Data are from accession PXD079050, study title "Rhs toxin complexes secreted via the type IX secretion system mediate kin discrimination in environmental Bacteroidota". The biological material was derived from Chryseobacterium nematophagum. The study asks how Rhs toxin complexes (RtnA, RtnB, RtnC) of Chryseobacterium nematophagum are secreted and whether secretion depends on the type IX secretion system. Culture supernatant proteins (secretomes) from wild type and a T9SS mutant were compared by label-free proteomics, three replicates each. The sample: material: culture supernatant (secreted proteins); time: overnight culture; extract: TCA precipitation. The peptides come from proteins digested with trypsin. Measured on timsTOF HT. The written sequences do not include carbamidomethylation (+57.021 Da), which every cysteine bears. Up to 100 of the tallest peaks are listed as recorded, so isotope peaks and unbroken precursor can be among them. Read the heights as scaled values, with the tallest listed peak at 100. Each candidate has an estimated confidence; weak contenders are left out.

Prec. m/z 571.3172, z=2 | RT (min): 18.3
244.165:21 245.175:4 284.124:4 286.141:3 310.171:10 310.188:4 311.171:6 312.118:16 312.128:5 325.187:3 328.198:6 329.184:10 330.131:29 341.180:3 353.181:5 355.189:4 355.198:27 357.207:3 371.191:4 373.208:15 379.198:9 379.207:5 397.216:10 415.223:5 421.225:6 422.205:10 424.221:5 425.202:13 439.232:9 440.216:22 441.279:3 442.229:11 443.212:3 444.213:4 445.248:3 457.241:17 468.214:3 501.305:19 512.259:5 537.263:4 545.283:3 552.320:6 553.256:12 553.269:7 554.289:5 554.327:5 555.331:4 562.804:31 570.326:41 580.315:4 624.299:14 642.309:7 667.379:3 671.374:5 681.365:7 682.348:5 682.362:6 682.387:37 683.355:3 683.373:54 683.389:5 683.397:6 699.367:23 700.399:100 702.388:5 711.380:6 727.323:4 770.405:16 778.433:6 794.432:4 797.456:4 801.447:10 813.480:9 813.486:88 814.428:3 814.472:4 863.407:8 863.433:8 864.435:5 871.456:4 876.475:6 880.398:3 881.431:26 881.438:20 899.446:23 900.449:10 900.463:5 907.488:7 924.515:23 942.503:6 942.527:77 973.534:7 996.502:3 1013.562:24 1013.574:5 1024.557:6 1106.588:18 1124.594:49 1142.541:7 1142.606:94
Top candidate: EAELQAKQPK
Confidence in the match: 95%
Calculated mass: 1140.6139 Da
Mass error: +5.2 ppm
Share of listed intensity explained: 23%
Cleavages seen: 5 of 9
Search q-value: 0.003
Precursor neutral mass: 1140.620 Da
Annotated peaks:
  244.165 y2+
  312.118 b3-H2O+
  328.198 QAK internal
  330.131 b3+
  353.181 ELQ-H2O internal
  355.198 y3-NH3+
  371.191 ELQ internal
  425.202 b4-H2O+
  441.279 LQAK internal
  442.229 AELQ internal
  443.212 b4+
  553.256 b5-H2O+
  554.327 y5-NH3+
  562.804 precursor-NH3++
  624.299 b6-H2O+
  642.309 b6+
  682.387 y6-NH3+
  683.389 y6-NH3+ M+1
  770.405 b7+
  881.438 b8-NH3+
  924.515 y8-NH3+